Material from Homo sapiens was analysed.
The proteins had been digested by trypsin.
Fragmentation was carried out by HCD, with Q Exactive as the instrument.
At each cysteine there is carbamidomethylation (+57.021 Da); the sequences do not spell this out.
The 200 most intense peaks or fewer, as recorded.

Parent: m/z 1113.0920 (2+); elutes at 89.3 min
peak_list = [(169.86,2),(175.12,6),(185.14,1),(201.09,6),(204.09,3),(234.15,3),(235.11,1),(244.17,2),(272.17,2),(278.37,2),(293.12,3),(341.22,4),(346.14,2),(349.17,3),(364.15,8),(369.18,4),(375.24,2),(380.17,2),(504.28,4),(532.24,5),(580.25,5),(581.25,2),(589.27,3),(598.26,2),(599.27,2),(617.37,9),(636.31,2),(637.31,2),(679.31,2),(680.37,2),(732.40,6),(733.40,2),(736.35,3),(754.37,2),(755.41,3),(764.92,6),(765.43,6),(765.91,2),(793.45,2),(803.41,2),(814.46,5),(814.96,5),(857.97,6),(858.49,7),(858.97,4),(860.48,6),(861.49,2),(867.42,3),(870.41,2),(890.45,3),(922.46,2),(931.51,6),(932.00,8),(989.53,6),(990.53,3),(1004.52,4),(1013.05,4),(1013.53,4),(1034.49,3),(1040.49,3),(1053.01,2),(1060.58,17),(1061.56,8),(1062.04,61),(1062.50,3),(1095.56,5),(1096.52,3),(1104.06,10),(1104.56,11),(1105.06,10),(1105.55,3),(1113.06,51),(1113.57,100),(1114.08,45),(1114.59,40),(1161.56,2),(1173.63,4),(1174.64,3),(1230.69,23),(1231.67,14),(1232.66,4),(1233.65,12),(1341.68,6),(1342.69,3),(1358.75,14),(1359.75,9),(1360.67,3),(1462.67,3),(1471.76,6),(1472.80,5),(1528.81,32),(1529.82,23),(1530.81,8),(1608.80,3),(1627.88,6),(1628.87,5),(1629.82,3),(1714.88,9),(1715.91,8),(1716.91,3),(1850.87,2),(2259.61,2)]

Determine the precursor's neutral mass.
The m/z less the proton mass (1.00728), all multiplied by 2, is 2224.169 Da.

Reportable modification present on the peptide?
Negative.

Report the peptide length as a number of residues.
Its length is 20 residues.

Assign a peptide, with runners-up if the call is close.
EAYFSVGLQGIAEKDIETVR (99%)

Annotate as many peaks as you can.
- 175.12: y1+
- 375.24: y3+
- 504.28: y4+
- 617.37: y5+
- 732.40: y6+
- 860.48: y7+
- 989.53: y8+
- 1060.58: y9+
- 1173.63: y10+
- 1230.69: y11+
- 1358.75: y12+
- 1528.81: y14+
- 764.92: y14++
- 1627.88: y15+
- 814.46: y15++
- 857.97: y16++
- 931.51: y17++
- 1013.05: y18++
- 201.09: b2+
- 364.15: b3+
- 598.26: b5+
- 867.42: b8+
- 1608.80: b15+
- 1341.68: y12-NH3+
- 1004.52: y18-NH3++
- 346.14: b3-H2O+
- 580.25: b5-H2O+
- 679.31: b6-H2O+
- 736.35: b7-H2O+
- 1034.49: b10-H2O+
- 1104.06: parent-H2O++
- 581.25: b5-H2O+ 13C
- 733.40: y6+ 13C
- 814.96: y15++ 13C
- 861.49: y7+ 13C
- 932.00: y17++ 13C
- 990.53: y8+ 13C
- 1104.56: parent-H2O++ 13C
- 1105.06: parent-H2O++ 13C2
- 1174.64: y10+ 13C
- 1342.69: y12-NH3+ 13C
- 1359.75: y12+ 13C
- 1529.82: y14+ 13C
- 1530.81: y14+ 13C2
- 1628.87: y15+ 13C